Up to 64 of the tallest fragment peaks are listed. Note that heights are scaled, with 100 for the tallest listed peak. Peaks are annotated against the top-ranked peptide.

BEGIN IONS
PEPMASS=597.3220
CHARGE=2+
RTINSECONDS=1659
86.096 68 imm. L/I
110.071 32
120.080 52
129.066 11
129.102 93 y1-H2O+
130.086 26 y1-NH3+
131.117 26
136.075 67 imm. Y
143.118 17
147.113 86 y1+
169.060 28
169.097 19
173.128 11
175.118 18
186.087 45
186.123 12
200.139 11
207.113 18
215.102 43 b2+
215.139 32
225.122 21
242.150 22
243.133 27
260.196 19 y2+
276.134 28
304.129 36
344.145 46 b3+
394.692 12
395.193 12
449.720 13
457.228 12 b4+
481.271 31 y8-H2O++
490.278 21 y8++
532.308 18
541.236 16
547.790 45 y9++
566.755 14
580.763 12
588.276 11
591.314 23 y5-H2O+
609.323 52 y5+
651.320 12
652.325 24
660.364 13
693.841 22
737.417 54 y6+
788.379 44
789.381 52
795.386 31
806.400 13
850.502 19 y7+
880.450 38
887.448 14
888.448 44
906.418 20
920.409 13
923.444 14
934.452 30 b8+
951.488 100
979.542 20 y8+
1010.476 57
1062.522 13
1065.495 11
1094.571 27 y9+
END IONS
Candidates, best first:
1) VN[Deamidated]ELKGEYLK (confidence 99%)
Mods: deamidation on N2
Monoisotopic mass: 1192.6340 Da
Error: -3.8 ppm
Matched intensity: 41%
Neutral mass: 1192.629 Da
Residues the ladder does not order: G6-Y8

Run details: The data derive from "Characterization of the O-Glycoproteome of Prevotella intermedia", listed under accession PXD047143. Sample source (organism): Prevotella intermedia ATCC 25611 = DSM 20706. Cells lysed and fractionated; SDS-PAGE into 12 gel segments, in-gel trypsin digestion; Dionex UHPLC with Orbitrap Fusion Lumos, FAIMS, HCD/CID/ETD/EThcD. Proteins were digested with trypsin. What were the spectra measured on? Orbitrap Fusion Lumos.